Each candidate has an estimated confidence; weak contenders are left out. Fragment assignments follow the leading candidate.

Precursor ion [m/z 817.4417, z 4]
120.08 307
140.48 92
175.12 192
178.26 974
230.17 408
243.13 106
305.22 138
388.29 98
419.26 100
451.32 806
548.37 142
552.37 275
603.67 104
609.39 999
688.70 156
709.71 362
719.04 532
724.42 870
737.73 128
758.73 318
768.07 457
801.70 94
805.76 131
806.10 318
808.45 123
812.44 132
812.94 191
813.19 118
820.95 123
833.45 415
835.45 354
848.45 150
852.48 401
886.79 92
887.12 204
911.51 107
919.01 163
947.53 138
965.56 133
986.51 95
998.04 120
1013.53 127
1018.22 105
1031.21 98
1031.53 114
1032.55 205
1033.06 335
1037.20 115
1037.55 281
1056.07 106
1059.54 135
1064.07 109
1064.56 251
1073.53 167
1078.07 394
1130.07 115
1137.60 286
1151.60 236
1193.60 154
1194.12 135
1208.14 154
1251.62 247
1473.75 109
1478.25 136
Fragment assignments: 451.32 -> y1 +K[+304.2071]; 552.37 -> y2 +T; 609.39 -> y3 +G; 724.42 -> y4 +D; 852.48 -> y5 +Q; 965.56 -> y6 +L; 820.95 -> b8++; 919.01 -> b10++ +PV; 947.53 -> b11++ +G; 998.04 -> b12++ +T; 1078.07 -> b13++ +C[+57.0215]; 719.04 -> b13+++; 1151.60 -> b14++ +F; 768.07 -> b14+++; 1208.14 -> b15++ +L; 805.76 -> b15+++; 848.45 -> b16+++ +Q; 886.79 -> b17+++ +D; 835.45 -> y5-NH3; 812.44 -> b8-NH3++; 812.94 -> precursor-H2O++++; 813.19 -> precursor-NH3++++; 120.08 -> imm F; 305.22 -> whole tag; 806.10 -> b15+++ isotope; 887.12 -> b17+++ isotope
Possible identities:
  [+304.2071]-TEMK[+304.2071]QEREPVGTC[+57.0215]FLQDGTK[+304.2071] - secure
Precursor mass error: +3.7 ppm | Intensity explained: 52% | Backbone bonds with an ion: 11 of 19 | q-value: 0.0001 | Protein match: Integrin alpha-V (Itgav, P43406) | Organism: Mus musculus | Precursor neutral mass: 3265.738 Da

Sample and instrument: Sample: Mus musculus. Recorded for this sample: material: heart. Protease: trypsin. Fragmentation by HCD; spectra measured on Orbitrap Fusion Lumos.